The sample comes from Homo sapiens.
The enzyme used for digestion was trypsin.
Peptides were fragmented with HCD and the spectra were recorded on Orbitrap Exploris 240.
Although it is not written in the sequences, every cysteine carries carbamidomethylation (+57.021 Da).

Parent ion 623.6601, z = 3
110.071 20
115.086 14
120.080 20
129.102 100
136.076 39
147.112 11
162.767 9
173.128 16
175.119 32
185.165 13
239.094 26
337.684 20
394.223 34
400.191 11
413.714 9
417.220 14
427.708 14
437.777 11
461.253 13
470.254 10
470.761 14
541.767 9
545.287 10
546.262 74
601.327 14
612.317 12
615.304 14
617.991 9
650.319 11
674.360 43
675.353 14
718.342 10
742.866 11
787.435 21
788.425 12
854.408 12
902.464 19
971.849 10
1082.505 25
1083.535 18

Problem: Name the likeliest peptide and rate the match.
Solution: ENRKYYLDLKENQR
Confidence in the match: 99%
Next best: none

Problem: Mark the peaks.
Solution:
imm Y: 136.076
y1: 175.119
y5++: 337.684
y6++: 394.223
b3: 400.191
y3: 417.220
b6++: 427.708
b8++: 541.767
y4: 546.262
p-NH3+++: 617.991
y5: 674.360
y6: 787.435
b6: 854.408
y7: 902.464

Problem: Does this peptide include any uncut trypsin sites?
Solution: Total missed: 3 (after R3, K4 and K10).